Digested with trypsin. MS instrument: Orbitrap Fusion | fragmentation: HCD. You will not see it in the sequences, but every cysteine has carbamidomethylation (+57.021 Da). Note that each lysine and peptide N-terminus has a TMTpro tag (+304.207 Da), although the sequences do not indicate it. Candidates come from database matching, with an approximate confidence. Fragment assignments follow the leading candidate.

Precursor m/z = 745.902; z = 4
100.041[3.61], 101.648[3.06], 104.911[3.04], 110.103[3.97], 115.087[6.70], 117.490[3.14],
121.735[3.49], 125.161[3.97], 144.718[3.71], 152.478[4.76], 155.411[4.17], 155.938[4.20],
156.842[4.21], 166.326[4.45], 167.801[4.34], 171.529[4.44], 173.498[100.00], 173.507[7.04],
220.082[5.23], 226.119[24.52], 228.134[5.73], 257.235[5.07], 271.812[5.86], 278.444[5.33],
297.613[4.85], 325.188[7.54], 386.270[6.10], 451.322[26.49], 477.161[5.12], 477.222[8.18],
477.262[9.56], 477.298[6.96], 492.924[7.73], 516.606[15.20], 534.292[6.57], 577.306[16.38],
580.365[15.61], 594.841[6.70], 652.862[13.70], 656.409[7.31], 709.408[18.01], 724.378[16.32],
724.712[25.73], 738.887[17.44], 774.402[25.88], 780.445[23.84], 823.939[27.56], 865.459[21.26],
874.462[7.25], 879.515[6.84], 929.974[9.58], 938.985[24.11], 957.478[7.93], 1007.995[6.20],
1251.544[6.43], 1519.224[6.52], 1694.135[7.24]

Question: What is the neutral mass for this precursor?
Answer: The value is 2979.579 Da, the product of (m/z − 1.00728) and 4.

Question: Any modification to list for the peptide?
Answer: Yes - deamidation on N6.

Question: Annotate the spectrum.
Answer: y1 (451.322) | y2 (580.365) | y3 (709.408) | y4 (780.445) | y5 (879.515) | b6 2+ (652.862) | b8 2+ (738.887) | b8 3+ (492.924) | b9 2+ (774.402) | b9 3+ (516.606) | b10 2+ (823.939) | b11 2+ (874.462) | b12 2+ (938.985) | b11-H2O 2+ (865.459) | b12-H2O 2+ (929.974) | PQ internal (226.119) | QV internal (228.134) | PQV internal (325.188)

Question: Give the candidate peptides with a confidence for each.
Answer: KGHEEN(deam)GDAVTEPQVAEEK
Assignment confidence: 0.95
Not ruled out: nothing close

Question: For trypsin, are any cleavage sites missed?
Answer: The count is 1, after K1.

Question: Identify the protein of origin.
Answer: ATP-binding cassette sub-family F member 2 (Abcf2, Q99LE6), residues 25 to 43.

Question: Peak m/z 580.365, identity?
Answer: m/z 580.365 is labelled y2, which refers to the last 2 residues (EK), charge 1+.

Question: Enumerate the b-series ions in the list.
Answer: b6, b8, b9, b10, b11 and b12.